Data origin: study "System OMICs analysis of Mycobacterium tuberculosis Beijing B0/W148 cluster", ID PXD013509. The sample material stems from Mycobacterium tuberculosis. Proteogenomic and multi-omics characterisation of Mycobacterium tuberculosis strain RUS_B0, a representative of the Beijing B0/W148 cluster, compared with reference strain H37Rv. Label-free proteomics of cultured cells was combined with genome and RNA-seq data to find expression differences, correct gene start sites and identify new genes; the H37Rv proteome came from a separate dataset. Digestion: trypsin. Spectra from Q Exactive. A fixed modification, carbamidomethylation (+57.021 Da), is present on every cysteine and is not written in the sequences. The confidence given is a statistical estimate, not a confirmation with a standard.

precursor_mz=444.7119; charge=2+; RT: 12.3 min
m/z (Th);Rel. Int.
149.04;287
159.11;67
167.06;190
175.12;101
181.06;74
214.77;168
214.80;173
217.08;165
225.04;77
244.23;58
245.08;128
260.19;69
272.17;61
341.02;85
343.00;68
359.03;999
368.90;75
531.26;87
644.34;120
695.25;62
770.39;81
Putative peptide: DELNNQR
Probability correct: 99%
Cleavages seen: 3 of 6
Protein's organism: Mycobacterium tuberculosis
Residues whose order the peaks leave open: D1-E2, N4-Q6
Annotation: {"217.08": "a2", "245.08": "b2", "644.34": "y5", "175.12": "y1", "531.26": "y4"}